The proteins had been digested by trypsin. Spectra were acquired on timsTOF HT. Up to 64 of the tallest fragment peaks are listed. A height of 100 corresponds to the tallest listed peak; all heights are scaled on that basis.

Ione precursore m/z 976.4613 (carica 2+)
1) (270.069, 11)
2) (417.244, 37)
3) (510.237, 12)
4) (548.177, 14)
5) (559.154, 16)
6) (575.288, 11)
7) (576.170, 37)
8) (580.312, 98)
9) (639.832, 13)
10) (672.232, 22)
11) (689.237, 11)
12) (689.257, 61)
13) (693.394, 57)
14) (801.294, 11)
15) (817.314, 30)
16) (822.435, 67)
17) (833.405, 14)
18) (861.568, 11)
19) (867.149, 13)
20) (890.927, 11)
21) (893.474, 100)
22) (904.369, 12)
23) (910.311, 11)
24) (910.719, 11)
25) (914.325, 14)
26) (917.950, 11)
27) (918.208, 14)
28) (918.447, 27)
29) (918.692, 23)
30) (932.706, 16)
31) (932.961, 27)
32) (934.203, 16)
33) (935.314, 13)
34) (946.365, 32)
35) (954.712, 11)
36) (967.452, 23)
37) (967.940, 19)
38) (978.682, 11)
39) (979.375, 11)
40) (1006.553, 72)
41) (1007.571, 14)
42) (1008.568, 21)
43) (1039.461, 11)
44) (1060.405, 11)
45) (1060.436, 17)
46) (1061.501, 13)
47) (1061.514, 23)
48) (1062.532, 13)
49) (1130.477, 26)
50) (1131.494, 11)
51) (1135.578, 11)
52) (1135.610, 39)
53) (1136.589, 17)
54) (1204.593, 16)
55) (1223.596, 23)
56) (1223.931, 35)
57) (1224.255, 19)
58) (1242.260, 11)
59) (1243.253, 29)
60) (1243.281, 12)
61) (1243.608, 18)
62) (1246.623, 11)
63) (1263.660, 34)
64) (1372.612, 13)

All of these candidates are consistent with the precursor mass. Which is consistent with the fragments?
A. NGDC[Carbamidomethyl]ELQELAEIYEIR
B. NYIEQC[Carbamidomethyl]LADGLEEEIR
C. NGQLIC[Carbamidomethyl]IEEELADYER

A; NGDC[Carbamidomethyl]ELQELAEIYEIR. Matching the b and y ions to the spectrum gives 16 for A, 1 for B and 1 for C.

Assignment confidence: 0.99
Annotated peaks: 893.474 y7, 580.312 y4, 1006.553 y8, 822.435 y6, 689.257 b6, 693.394 y5, 1135.610 y9, 417.244 y3, 576.170 b5, 1263.660 y10, 946.365 b8, 817.314 b7, 1130.477 b10, 967.452 parent-H2O++, 672.232 b6-NH3, 967.940 parent-NH3++, 559.154 b5-NH3, 548.177 a5, 833.405 y13++, 1372.612 b12, 1246.623 y10-NH3, 270.069 b3-NH3, 890.927 y14++